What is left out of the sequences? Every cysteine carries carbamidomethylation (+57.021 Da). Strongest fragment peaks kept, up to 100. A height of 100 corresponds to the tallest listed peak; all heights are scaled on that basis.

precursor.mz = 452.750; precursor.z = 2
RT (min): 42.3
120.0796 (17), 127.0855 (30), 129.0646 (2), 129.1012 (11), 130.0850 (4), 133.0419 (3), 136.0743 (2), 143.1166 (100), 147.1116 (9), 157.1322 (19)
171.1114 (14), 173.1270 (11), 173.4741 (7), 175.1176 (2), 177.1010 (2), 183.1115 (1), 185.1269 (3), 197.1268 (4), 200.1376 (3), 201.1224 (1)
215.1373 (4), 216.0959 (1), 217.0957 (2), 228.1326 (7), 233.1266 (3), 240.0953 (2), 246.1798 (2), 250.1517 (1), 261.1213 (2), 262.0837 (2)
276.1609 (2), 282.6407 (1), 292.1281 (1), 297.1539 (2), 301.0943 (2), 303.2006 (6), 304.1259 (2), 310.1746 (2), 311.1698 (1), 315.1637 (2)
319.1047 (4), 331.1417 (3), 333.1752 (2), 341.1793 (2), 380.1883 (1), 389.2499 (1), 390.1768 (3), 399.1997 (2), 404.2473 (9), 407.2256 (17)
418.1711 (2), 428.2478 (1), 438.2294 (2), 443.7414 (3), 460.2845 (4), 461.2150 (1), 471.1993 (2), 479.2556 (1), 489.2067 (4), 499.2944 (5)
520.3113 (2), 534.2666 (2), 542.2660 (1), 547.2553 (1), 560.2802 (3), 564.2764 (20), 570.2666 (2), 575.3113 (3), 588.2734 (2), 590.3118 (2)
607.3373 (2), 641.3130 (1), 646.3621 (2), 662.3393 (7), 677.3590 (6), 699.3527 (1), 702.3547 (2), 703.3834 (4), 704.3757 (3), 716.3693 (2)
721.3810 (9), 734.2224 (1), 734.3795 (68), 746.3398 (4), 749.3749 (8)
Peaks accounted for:
* 147.1116 = y1
* 246.1798 = y2
* 303.2006 = y3
* 404.2473 = y4
* 564.2764 = y5
* 282.6407 = y5(2+)
* 677.3590 = y6
* 734.3795 = y7
* 171.1114 = b2
* 228.1326 = b3
* 129.1012 = y1-H2O
* 130.0850 = y1-NH3
* 547.2553 = y5-NH3
* 716.3693 = y7-H2O
* 143.1166 = a2
* 200.1376 = a3
* 443.7414 = precursor-H2O(2+)
* 262.0837 = int. CT
* 301.0943 = int. CTG-H2O
* 319.1047 = int. CTG
* 331.1417 = int. GLC
* 418.1711 = int. CTGV
* 133.0419 = immonium C(cam)
Likeliest peptide: GIGLCTGVK
Reliability: 99%
Not ruled out: none found
Chemical formula: C38H69N11O12S; Monoisotopic mass: 903.4848 Da; Share of listed intensity explained: 54%; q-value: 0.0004; Observed mass: 903.485 Da; Residues whose order the peaks leave open: G1-I2
Further peaks fit a co-eluting peptide: AINSLPYK [z=2] - b2 185.1269, y2 310.1746, y3 407.2256, y4 520.3113, y5 607.3373, y6 721.3810

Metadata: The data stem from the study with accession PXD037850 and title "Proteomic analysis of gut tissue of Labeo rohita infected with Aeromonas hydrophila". The sample originates from Labeo rohita. The sample: material: intestine tissue; treatment: vehicle (PBS injection); time: 48 hours post infection. The proteins had been digested by trypsin. For these measurements the instrument was Orbitrap Fusion and fragmentation was done by HCD.